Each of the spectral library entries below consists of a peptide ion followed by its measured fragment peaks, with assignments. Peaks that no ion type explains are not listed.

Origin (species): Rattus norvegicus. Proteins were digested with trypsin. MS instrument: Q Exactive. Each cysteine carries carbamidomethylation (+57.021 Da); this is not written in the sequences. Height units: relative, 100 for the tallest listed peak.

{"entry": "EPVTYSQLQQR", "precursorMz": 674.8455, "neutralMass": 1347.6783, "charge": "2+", "mz": [759.400, 922.464, 1023.529, 209.091, 409.207, 242.150, 183.112, 544.319, 431.240, 672.377, 136.075, 175.119, 237.124, 201.123, 1122.574, 173.129, 199.108, 303.176, 169.134, 265.117, 742.380, 197.129, 227.103, 286.151], "intensity": [100, 56, 55, 26, 26, 22, 22, 21, 21, 20, 20, 20, 19, 16, 15, 15, 12, 12, 10, 9, 8, 7, 7, 6], "assignment": ["y6", "y7", "y8", "b2-H2O", "b4-H2O", "internal-QL", "internal-VT-H2O", "y4", "y3", "y5", "immonium Y", "y1", "internal-TY-CO", "internal-VT", "y9", "internal-VT-CO", "a2", "y2", "internal-PV-CO", "internal-TY", "y6-NH3", "internal-PV", "b2", "y2-NH3"]}
Confidence: 0.99

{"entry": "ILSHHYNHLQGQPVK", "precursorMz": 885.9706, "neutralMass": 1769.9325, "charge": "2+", "mz": [343.232, 147.113, 169.134, 1428.712, 423.274, 1321.678, 129.103, 197.129, 1320.674, 560.327, 1002.486, 1183.615, 1115.587, 451.263, 528.324, 656.384, 588.323, 714.865, 769.467, 246.182, 199.180, 751.385, 1020.557, 906.514, 471.297, 729.876, 865.422, 130.087, 1243.642, 729.371, 433.260], "intensity": [100, 29, 28, 23, 21, 19, 19, 18, 18, 18, 17, 17, 17, 17, 16, 14, 13, 13, 12, 12, 12, 12, 11, 11, 10, 10, 9, 9, 8, 7, 7], "assignment": ["y3", "y1", "internal-PV-CO", "b12", "a4", "y11 iso1", "y1-H2O", "internal-PV", "y11", "a5", "b8", "y10", "b9", "b4", "y5", "y6", "b5", "b12(2+)", "y7", "y2", "a2", "b6", "y9", "y8", "y4", "y12(2+) iso1", "b7", "y1-NH3", "b10", "y12(2+)", "b4-H2O"]}
Confidence: 0.99